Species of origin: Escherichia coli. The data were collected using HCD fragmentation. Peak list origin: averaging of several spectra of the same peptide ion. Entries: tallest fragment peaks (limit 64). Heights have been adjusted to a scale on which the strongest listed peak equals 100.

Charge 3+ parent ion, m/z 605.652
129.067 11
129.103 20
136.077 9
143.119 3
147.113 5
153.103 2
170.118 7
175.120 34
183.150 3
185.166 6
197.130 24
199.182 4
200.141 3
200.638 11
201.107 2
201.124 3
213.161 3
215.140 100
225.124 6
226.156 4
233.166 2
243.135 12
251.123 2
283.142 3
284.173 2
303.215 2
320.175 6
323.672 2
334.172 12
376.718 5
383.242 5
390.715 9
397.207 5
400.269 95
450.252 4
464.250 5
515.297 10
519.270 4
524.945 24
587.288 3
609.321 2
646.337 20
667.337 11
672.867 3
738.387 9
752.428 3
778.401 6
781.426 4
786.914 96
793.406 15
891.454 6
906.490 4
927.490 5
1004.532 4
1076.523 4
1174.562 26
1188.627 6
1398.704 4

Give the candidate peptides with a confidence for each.
EIPMRPGQLFMDPKR
Estimated confidence: 0.99

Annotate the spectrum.
y1 = 175.120; y3++ = 200.638; a2 = 215.140; b2-H2O = 225.124; internal PK = 226.156; b2 = 243.135; internal PGQ = 283.142; y2 = 303.215; y5++ = 323.672; y3-NH3 = 383.242; y6++ = 397.207; y3 = 400.269; y4 = 515.297; y13+++ = 524.945; b5-H2O = 609.321; y5 = 646.337; internal PMRPGQ = 667.337; y11++ = 672.867; y12++ = 738.387; y13-NH3++ = 778.401; y13++ = 786.914; y6 = 793.406; b8-H2O = 891.454; y7 = 906.490; b9-H2O = 1004.532; y10 = 1188.627